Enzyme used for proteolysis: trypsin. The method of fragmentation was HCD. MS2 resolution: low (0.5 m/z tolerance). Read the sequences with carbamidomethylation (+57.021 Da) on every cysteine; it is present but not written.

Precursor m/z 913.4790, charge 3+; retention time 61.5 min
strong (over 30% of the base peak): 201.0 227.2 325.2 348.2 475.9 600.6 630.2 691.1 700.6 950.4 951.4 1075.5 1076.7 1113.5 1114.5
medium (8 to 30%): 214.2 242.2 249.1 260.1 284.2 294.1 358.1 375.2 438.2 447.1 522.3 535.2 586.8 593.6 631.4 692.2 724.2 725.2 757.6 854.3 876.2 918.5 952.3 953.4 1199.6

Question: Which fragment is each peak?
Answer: b2+ 201.0, y2-H2O+ 242.2, y2+ 260.1, b3+ 348.2, y3-NH3+ 358.1, y3+ 375.2, b4+ 447.1, y8++ 475.9, y4+ 522.3, b10++ 586.8, b12++ 700.6, y6+ 724.2, a8+ 918.5, y8+ 950.4, y8+ isotope 951.4, b9+ 1075.5, b9+ isotope 1076.7, y9+ 1113.5, y9+ isotope 1114.5

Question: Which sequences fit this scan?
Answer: TVFVLDRDEPVQIIYPEMAFDLK
Estimated confidence: confident, 99%